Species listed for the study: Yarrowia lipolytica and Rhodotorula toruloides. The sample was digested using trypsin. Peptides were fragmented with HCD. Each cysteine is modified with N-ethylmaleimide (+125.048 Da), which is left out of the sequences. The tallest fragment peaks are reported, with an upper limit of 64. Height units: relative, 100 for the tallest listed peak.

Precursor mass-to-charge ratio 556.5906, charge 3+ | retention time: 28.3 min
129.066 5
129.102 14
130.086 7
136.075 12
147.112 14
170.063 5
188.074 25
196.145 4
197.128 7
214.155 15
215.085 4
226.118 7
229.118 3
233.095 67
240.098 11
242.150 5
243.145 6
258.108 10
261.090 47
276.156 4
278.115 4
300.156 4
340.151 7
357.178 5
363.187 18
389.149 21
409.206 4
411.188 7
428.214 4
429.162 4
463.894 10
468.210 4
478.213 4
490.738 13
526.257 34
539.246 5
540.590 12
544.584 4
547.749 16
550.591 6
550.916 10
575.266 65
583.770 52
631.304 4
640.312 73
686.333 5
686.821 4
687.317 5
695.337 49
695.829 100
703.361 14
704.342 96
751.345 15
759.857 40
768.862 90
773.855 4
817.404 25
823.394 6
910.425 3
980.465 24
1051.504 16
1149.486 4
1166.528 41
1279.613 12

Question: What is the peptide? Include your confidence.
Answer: MEQIDAYNKPDSEK
Match probability: 99%

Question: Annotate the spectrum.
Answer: 147.112 (y1), 276.156 (y2), 363.187 (y3), 478.213 (y4), 575.266 (y5), 703.361 (y6), 817.404 (y7), 409.206 (y7++), 980.465 (y8), 490.738 (y8++), 1051.504 (y9), 526.257 (y9++), 1166.528 (y10), 583.770 (y10++), 1279.613 (y11), 640.312 (y11++), 704.342 (y12++), 768.862 (y13++), 261.090 (b2), 389.149 (b3), 129.102 (y1-H2O), 130.086 (y1-NH3), 686.333 (y6-NH3), 631.304 (y11-H2O++), 695.337 (y12-H2O++), 695.829 (y12-NH3++), 759.857 (y13-H2O++), 233.095 (a2), 550.591 (p-H2O+++), 550.916 (p-NH3+++), 214.155 (internal-QI-CO), 229.118 (internal-ID), 240.098 (internal-EQ-H2O), 242.150 (internal-QI), 243.145 (internal-NK), 258.108 (internal-EQ), 278.115 (internal-YN), 300.156 (internal-IDA), 357.178 (internal-QID), 428.214 (internal-QIDA), 429.162 (internal-PDSE), 136.075 (imm(Y))

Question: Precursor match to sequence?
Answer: Calculated m/z 556.5909 implies an error of -0.5 ppm.

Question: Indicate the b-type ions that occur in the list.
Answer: b2 and b3.

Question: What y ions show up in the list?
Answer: y1, y2, y3, y4, y5, y6, y7, y8, y9, y10, y11, y12 and y13.